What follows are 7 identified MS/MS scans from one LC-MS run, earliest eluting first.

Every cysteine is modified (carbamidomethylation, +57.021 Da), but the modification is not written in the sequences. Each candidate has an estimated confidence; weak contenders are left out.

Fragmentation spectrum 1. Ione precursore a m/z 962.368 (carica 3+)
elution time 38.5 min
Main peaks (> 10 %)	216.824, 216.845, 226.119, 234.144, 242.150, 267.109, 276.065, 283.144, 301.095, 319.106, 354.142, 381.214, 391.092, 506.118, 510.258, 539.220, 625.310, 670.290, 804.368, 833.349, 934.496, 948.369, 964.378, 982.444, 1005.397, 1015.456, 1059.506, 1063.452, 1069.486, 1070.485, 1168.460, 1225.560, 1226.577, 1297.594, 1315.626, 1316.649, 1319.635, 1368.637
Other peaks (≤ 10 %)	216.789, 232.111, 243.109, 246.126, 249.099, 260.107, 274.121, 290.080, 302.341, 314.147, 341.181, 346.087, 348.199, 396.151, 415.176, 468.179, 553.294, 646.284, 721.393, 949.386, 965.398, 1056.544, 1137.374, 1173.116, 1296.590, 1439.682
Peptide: GTCIDKECVCDDDFYGDYCEFSK picked at isotope +2
Probability correct: 99%
Mods: only the fixed ones; Theoretical neutral mass: 2882.0816 Da; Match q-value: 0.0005
Labelled peaks: y2 at 234.144, b3-H2O at 301.095, b3 at 319.106, internal-DDD at 346.087, y3 at 381.214, internal-CDD at 391.092, internal-CDDD at 506.118, y4 at 510.258, y5 at 670.290, b7 at 804.368, y6 at 833.349, y7 at 948.369, b8 at 964.378, y8 at 1005.397, b9 at 1063.452, y9 at 1168.460

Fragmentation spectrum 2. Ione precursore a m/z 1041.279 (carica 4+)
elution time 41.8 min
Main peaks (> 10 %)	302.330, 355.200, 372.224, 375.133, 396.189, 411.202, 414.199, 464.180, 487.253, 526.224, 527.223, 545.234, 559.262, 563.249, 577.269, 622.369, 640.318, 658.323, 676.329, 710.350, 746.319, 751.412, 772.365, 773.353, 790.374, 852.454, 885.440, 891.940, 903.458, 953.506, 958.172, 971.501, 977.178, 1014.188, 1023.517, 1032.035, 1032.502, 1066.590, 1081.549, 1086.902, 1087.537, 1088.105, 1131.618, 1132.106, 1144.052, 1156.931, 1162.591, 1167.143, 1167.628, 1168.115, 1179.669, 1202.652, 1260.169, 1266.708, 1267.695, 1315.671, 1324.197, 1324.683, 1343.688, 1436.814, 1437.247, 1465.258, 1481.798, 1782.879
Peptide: VASSSMININSQGPQQDAASGGRPINVSQSLLTTEHLQPK picked at isotope +1
Probability correct: 85%
Runners-up: VASSSMININ[Deamidated]SQGPQQDAASGGRPINVSQSLLTTEHLQPK, 5%
Deamidation and a 13C precursor both add about 1 Da.
Mods: none; Theoretical neutral mass: 4160.0920 Da; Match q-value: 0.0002
Labelled peaks (best match): y3-NH3 at 355.200, y3 at 372.224, internal-QGPQ at 411.202, b5-H2O at 414.199, b6-H2O at 545.234, b6 at 563.249, y5 at 622.369, b7-H2O at 658.323, b7 at 676.329, y6 at 751.412, b8-H2O at 772.365, b8-NH3 at 773.353, b8 at 790.374, y7 at 852.454, b9-H2O at 885.440, b9 at 903.458, y8 at 953.506, y27^3+ at 958.172, y28^3+ at 977.178, y9 at 1066.590, y31^3+ at 1086.902, y20^2+ at 1088.105, y21^2+ at 1131.618, y33^3+ at 1162.591, y22^2+ at 1167.143, y10 at 1179.669, y23^2+ at 1202.652, y24^2+ at 1260.169, y11 at 1266.708, y25-NH3^2+ at 1315.671, y25^2+ at 1324.197, y28^2+ at 1465.258, y13 at 1481.798

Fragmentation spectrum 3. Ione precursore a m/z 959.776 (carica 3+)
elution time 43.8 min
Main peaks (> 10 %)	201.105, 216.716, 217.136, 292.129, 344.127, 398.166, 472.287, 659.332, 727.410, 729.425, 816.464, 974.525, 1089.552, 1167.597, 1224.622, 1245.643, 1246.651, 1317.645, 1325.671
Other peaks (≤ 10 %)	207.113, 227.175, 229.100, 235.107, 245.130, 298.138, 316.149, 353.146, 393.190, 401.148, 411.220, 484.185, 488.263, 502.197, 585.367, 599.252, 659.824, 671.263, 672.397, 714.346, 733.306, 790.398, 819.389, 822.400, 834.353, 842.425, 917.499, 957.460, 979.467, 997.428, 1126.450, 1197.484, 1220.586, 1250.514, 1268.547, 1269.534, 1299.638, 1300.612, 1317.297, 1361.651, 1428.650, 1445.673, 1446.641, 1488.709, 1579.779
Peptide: MIGDNTTTYEAAYQPMDGTSGSLPSLR picked at isotope +1
Probability correct: 99%
Mods: none; Theoretical neutral mass: 2875.3004 Da; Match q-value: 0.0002
Labelled peaks: internal-PM-CO at 201.105, internal-AY-CO at 207.113, a2 at 217.136, internal-PM at 229.100, internal-AY at 235.107, b2 at 245.130, internal-YQ at 292.129, internal-PMD at 344.127, internal-PMDG at 401.148, y4 at 472.287, internal-PMDGT at 502.197, y5 at 585.367, y13^2+ at 659.332, y6 at 672.397, y14-H2O^2+ at 714.346, y7 at 729.425, b7 at 733.306, y8 at 816.464, b8 at 834.353, y9 at 917.499, y10 at 974.525, b9 at 997.428, y11 at 1089.552, y12 at 1220.586, b12-H2O at 1250.514, b12 at 1268.547, y13-H2O at 1299.638, y13-NH3 at 1300.612, y13 at 1317.645

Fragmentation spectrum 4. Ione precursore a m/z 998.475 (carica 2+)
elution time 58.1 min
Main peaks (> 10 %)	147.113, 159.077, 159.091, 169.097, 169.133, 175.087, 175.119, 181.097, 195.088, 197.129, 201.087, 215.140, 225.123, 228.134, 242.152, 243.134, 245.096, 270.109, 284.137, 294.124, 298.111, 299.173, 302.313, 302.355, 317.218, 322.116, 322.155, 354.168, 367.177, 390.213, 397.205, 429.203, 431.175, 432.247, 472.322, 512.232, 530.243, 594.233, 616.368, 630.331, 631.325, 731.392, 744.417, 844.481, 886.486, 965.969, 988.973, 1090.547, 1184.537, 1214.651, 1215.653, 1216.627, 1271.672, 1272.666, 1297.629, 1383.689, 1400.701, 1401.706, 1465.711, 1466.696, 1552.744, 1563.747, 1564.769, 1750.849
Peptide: M[Oxidation]PWYEGPCLIDAIDGLK picked at isotope +2
Probability correct: 99%
Mods: oxidation on M1; Theoretical neutral mass: 1992.9325 Da; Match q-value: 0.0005
Labelled peaks: y1 at 147.113, imm(W) at 159.091, b2-CH4SO at 181.097, b2 at 245.096, y3 at 317.218, b3-CH4SO at 367.177, b3 at 431.175, y4 at 432.247, b4-CH4SO at 530.243, b4 at 594.233, y6 at 616.368, y7 at 731.392, y8 at 844.481, parent-NH3^2+ at 988.973, y11 at 1214.651, y11 M+1 at 1215.653, y12 at 1271.672, y12 M+1 at 1272.666, y13-NH3 at 1383.689, y13 at 1400.701, y13 M+1 at 1401.706, y14 at 1563.747

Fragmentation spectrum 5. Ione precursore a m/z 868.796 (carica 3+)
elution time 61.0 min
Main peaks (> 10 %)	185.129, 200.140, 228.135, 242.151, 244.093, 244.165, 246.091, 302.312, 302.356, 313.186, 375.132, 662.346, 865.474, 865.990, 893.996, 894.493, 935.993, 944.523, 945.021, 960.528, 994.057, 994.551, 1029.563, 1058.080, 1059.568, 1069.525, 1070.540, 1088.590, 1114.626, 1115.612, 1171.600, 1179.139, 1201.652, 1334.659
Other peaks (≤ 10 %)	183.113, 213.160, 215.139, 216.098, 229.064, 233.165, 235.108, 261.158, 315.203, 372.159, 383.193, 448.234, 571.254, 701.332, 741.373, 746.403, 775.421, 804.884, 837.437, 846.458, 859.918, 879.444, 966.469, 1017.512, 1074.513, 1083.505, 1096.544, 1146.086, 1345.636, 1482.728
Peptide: ALQVASYLYLFYTSHAIGVANSSK picked at isotope +1
Probability correct: 90%
Mods: none; Theoretical neutral mass: 2602.3431 Da; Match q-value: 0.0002
Labelled peaks: b2 at 185.129, b3 at 313.186, y7 at 662.346, y14^2+ at 741.373, y8 at 775.421, b8 at 846.458, b15^2+ at 879.444, y17^2+ at 935.993, y18^2+ at 1017.512, y11 at 1070.540, y20^2+ at 1096.544, y21^2+ at 1146.086, y12 at 1171.600, y13 at 1334.659

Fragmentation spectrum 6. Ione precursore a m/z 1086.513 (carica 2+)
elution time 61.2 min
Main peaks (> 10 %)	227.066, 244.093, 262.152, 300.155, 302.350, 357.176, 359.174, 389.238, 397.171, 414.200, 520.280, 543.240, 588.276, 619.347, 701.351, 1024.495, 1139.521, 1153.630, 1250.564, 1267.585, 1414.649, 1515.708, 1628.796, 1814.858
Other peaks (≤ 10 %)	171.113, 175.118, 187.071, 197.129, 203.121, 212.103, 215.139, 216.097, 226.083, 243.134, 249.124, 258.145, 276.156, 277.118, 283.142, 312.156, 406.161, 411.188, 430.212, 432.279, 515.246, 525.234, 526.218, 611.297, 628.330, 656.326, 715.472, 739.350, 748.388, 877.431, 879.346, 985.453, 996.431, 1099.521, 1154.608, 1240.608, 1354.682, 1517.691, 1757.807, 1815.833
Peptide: DQLGEITFQDFEEVMIEK picked at isotope +1
Probability correct: 99%
Mods: none; Theoretical neutral mass: 2170.0140 Da; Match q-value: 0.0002
Labelled peaks: internal-LG at 171.113, internal-GE at 187.071, internal-IT-H2O at 197.129, internal-IT at 215.139, a2 at 216.097, b2-H2O at 226.083, b2-NH3 at 227.066, internal-EI at 243.134, b2 at 244.093, internal-TF at 249.124, y2-H2O at 258.145, y2 at 276.156, internal-FE at 277.118, internal-LGE at 300.155, b3 at 357.176, y3 at 389.238, b4-NH3 at 397.171, internal-FEE at 406.161, b4 at 414.200, a5 at 515.246, y4 at 520.280, b5-H2O at 525.234, b5-NH3 at 526.218, b5 at 543.240, y5 at 619.347, a6 at 628.330, b6 at 656.326, b7-H2O at 739.350, y6 at 748.388, y7 at 877.431, y8 at 1024.495, y9 at 1139.521, y10-NH3 at 1250.564, y10 at 1267.585, y11 at 1414.649, y12 at 1515.708, y13 at 1628.796, y14 at 1757.807, y15 at 1814.858

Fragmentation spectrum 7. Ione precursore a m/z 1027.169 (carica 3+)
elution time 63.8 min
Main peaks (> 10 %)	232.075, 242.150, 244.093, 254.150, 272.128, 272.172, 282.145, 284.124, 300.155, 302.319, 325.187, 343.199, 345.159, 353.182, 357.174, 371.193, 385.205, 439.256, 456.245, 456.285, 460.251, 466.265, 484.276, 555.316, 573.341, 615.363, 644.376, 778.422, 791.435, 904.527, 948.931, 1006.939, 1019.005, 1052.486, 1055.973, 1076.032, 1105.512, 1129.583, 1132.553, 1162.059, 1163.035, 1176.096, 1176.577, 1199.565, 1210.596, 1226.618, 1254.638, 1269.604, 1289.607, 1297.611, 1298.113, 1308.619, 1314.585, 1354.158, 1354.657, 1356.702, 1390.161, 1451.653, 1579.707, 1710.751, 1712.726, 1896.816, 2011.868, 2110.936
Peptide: EGIAIGDVIVVDSVMQHDFNCYPFVPR picked at isotope +2
Probability correct: 99%
Mods: only the fixed ones; Theoretical neutral mass: 3076.4787 Da; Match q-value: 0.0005
Labelled peaks: internal-GIA at 242.150, y2 at 272.172, b3-H2O at 282.145, b3 at 300.155, a4 at 343.199, b4-H2O at 353.182, internal-AIGD at 357.174, b4 at 371.193, internal-IGDV at 385.205, a5 at 456.285, b5-H2O at 466.265, b5 at 484.276, y5 at 615.363, y6 at 778.422, y15^2+ at 948.931, y8 at 1052.486, y17^2+ at 1055.973, y18^2+ at 1105.512, y19^2+ at 1162.059, y9 at 1199.565, y22^2+ at 1297.611, y22^2+ M+1 at 1298.113, y10 at 1314.585, y23^2+ at 1354.158, y23^2+ M+1 at 1354.657, y11 at 1451.653, y12 at 1579.707, y13 at 1710.751, y16 at 2011.868, y17 at 2110.936

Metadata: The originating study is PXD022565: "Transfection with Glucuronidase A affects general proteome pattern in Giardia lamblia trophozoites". Sample species: Giardia duodenalis assemblage B. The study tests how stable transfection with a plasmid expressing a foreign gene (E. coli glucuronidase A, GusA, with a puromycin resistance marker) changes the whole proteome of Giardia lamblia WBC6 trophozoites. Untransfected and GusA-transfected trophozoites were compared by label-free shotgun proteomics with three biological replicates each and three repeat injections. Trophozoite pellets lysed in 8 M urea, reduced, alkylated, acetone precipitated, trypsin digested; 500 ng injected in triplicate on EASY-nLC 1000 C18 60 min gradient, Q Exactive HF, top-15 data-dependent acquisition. The sample: strain: WBC6; material: trophozoites; genotype: wild type (untransfected); medium: modified TYI-S-33. The digest was prepared with trypsin. Spectra were acquired by HCD fragmentation; the instrument was Q Exactive HF.